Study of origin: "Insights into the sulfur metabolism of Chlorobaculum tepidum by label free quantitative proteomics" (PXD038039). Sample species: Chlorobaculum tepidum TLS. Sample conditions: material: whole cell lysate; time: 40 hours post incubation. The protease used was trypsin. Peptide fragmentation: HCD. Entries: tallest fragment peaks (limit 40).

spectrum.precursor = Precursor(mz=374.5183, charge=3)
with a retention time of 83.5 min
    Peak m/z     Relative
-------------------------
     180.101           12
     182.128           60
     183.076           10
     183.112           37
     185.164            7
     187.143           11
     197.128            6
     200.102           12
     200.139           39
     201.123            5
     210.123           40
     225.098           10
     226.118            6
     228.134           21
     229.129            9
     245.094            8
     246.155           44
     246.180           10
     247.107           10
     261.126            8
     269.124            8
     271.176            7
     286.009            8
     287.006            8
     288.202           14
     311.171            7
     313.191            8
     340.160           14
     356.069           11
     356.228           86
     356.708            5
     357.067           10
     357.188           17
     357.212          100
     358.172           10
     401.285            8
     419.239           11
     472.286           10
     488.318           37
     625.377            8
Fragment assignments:
m/z 288.202: y2 +IR
m/z 488.318: y4 +IS
m/z 625.377: y5 +H
m/z 313.191: y5²⁺
m/z 356.708: y6²⁺ +S
m/z 271.176: y2-NH3
Suggested sequence: M[+15.9949]DFSHISIR (90%)
PTMs: oxidation on M1 | Calculated mass: 1120.5335 Da | Precursor mass error: -0.4 ppm | Share of listed intensity explained: 11% | Protein match: UvrABC system protein A (uvrA1, Q8KBU3) | Precursor neutral mass: 1120.533 Da | Residues the ladder does not order: M1-F3, I6-S7, I8-R9